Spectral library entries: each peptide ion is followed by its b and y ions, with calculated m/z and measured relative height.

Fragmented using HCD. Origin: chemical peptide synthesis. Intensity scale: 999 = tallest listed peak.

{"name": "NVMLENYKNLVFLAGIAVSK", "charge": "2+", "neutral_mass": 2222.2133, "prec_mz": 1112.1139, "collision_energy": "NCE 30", "ms2": [[147.113, 150, "y1"], [214.119, 879, "b2"], [234.145, 779, "y2"], [333.213, 500, "y3"], [345.159, 999, "b3"], [404.250, 869, "y4"], [458.243, 310, "b4"], [517.334, 150, "y5"], [574.356, 579, "y6"], [587.286, 250, "b5"], [610.311, 150, "b10++"], [645.393, 559, "y7"], [659.845, 160, "b11++"], [701.329, 170, "b6"], [733.379, 320, "b12++"], [758.477, 330, "y8"], [789.921, 190, "b13++"], [818.975, 50, "y15++"], [825.440, 150, "b14++"], [853.950, 310, "b15++"], [864.392, 360, "b7"], [883.496, 90, "y16++"], [905.545, 529, "y9"], [940.038, 70, "y17++"], [1004.614, 280, "y10"], [1005.558, 320, "y18++"], [1106.530, 160, "b9"], [1117.698, 150, "y11"], [1219.614, 300, "b10"], [1231.741, 400, "y12"], [1318.682, 260, "b11"], [1359.836, 300, "y13"], [1522.899, 90, "y14"], [1636.942, 150, "y15"]]}

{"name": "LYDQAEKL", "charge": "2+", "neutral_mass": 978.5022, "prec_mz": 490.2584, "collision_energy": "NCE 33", "ms2": [[132.102, 210, "y1"], [260.197, 490, "y2"], [277.155, 150, "b2"], [389.239, 170, "y3"], [392.182, 80, "b3"], [433.716, 60, "y7++"], [460.277, 220, "y4"], [588.335, 180, "y5"], [591.277, 30, "b5"], [703.362, 999, "y6"], [848.415, 90, "b7"], [866.425, 729, "y7"]]}

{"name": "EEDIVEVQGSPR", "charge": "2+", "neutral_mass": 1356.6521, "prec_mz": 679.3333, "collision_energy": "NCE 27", "ms2": [[175.119, 20, "y1"], [259.092, 100, "b2"], [272.172, 150, "y2"], [359.204, 70, "y3"], [374.119, 330, "b3"], [416.225, 330, "y4"], [436.235, 20, "y8++"], [487.203, 200, "b4"], [544.284, 480, "y5"], [586.272, 90, "b5"], [643.352, 420, "y6"], [715.314, 70, "b6"], [772.395, 999, "y7"], [814.383, 40, "b7"], [871.463, 969, "y8"], [984.547, 110, "y9"], [1099.574, 200, "y10"]]}

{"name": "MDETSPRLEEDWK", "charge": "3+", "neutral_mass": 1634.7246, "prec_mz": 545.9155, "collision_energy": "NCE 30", "ms2": [[147.113, 160, "y1"], [247.075, 250, "b2"], [333.192, 699, "y2"], [376.117, 40, "b3"], [448.219, 30, "y3"], [530.242, 40, "b9++"], [536.775, 60, "y8++"], [577.262, 30, "y4"], [580.291, 120, "y9++"], [630.815, 280, "y10++"], [695.336, 460, "y11++"], [752.849, 999, "y12++"], [1059.478, 20, "b9"], [1072.542, 20, "y8"], [1159.574, 10, "y9"]]}

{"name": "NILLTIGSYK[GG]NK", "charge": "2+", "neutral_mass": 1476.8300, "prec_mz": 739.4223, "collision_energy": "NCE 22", "ms2": [[228.134, 340, "b2"], [261.156, 90, "y2"], [341.218, 589, "b3"], [454.302, 270, "b4"], [503.294, 60, "y3"], [555.350, 230, "b5"], [625.859, 370, "y10++"], [666.357, 100, "y4"], [668.434, 140, "b6"], [682.401, 110, "y11++"], [725.456, 80, "b7"], [753.389, 240, "y5"], [810.410, 999, "y6"], [923.495, 440, "y7"], [1024.542, 939, "y8"], [1137.626, 519, "y9"], [1217.689, 80, "b10"], [1250.710, 370, "y10"]]}

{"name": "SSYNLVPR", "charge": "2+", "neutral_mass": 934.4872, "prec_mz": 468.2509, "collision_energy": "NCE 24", "ms2": [[175.071, 310, "b2"], [175.119, 70, "y1"], [272.172, 939, "y2"], [299.687, 20, "y5++"], [338.135, 50, "b3"], [371.240, 899, "y3"], [381.219, 390, "y6++"], [424.735, 40, "y7++"], [452.178, 110, "b4"], [484.324, 689, "y4"], [565.262, 140, "b5"], [598.367, 999, "y5"], [664.330, 40, "b6"], [761.430, 490, "y6"], [848.462, 30, "y7"]]}

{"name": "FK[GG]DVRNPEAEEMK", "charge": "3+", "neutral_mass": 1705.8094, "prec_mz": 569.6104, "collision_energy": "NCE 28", "ms2": [[147.113, 200, "y1"], [278.153, 350, "y2"], [380.709, 60, "b5++"], [390.214, 90, "b2"], [407.196, 40, "y3"], [417.189, 140, "y7++"], [437.730, 80, "b6++"], [486.257, 30, "b7++"], [505.241, 240, "b3"], [536.238, 20, "y4"], [550.778, 120, "b8++"], [552.261, 120, "y9++"], [586.296, 100, "b9++"], [601.795, 819, "y10++"], [607.276, 140, "y5"], [650.818, 230, "b10++"], [659.309, 999, "y11++"], [715.339, 390, "b11++"], [736.318, 30, "y6"], [760.410, 20, "b5"], [780.378, 340, "y12++"], [833.371, 90, "y7"], [874.453, 90, "b6"], [947.414, 50, "y8"], [1100.548, 20, "b8"], [1429.671, 20, "b11"]]}

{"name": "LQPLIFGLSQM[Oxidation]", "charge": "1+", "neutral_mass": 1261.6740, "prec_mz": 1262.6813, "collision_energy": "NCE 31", "ms2": [[166.053, 290, "y1"], [242.150, 799, "b2"], [294.112, 480, "y2"], [339.203, 290, "b3"], [381.144, 719, "y3"], [452.287, 509, "b4"], [494.228, 220, "y4"], [551.249, 380, "y5"], [565.371, 430, "b5"], [698.318, 999, "y6"], [712.439, 240, "b6"], [769.461, 310, "b7"], [811.402, 220, "y7"], [882.545, 230, "b8"], [1021.539, 879, "y9"]]}

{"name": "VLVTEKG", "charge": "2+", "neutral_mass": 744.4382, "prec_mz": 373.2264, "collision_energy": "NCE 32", "ms2": [[204.134, 999, "y2"], [213.160, 629, "b2"], [333.177, 300, "y3"], [434.225, 749, "y4"], [533.293, 719, "y5"], [646.377, 240, "y6"]]}

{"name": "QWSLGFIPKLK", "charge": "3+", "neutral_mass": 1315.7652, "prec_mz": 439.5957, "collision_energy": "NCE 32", "ms2": [[147.113, 50, "y1"], [243.176, 120, "y4++"], [260.197, 200, "y2"], [299.718, 10, "y5++"], [315.145, 30, "b2"], [388.292, 80, "y3"], [401.763, 30, "y7++"], [402.177, 20, "b3"], [458.305, 20, "y8++"], [485.345, 999, "y4"], [501.821, 10, "y9++"], [572.283, 50, "b5"], [598.429, 110, "y5"], [719.351, 30, "b6"], [745.497, 40, "y6"], [802.519, 200, "y7"]]}